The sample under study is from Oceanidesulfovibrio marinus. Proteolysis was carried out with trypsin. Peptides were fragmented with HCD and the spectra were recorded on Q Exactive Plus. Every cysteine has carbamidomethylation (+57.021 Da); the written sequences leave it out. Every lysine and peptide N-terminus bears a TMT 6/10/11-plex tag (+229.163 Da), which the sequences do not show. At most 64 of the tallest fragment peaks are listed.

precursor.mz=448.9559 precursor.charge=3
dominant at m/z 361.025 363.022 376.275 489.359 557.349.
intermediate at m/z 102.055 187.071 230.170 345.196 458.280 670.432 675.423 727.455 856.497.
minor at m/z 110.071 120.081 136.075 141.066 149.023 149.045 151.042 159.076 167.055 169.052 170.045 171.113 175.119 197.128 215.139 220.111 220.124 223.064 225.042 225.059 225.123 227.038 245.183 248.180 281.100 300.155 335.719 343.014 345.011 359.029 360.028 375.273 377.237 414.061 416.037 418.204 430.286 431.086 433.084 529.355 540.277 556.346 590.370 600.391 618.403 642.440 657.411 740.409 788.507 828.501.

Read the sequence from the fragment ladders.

With a charge of 3+, the precursor at m/z 448.9559 amounts to 1343.846 Da as a neutral molecule.

y ladder (C-terminus first), start = water + proton (19.018):
y1 376.275: +357.257 = K(+229.16)
y2 489.359: +113.084 = L/I
y3 618.403: +129.044 = E
y4 675.423: +57.020 = G
y5 788.507: +113.084 = L/I
Interval from the last y ion to the full peptide (MH+): 556.35 = an unresolved gap

The b-ion series, read from the N-terminus, with a start of 1.007 (one proton):
b1 345.196: +344.189 = D with the terminal +229.16
b2 458.280: +113.084 = L/I
b3 557.349: +99.069 = V
b4 670.432: +113.083 = L/I
b5 727.455: +57.023 = G
b6 856.497: +129.042 = E
Gap between the last b ion and the whole peptide (MH+, less water): 470.35 = a gap that could be K(+229.16) + L/I

We match the spectrum to DIVLGELK, calculated mass 1343.843 Da. The ladders do not distinguish L from I.

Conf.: high, 99%
Matched peaks: y1 = 376.275; b3 = 557.349; y2 = 489.359; b2 = 458.280; y4 = 675.423; cleaved tag = 230.170; b5 = 727.455; E immonium = 102.055; internal-GE = 187.071; b4 = 670.432; b6 = 856.497; b1 = 345.196; y3 = 618.403; a2 = 430.286; internal-GE-CO = 159.076; a3 = 529.355; internal-LG = 171.113; y2²⁺ = 245.183; internal-LGE = 300.155; y4-H2O = 657.411; y5 = 788.507; a6 = 828.501; y3-H2O = 600.391; a4 = 642.440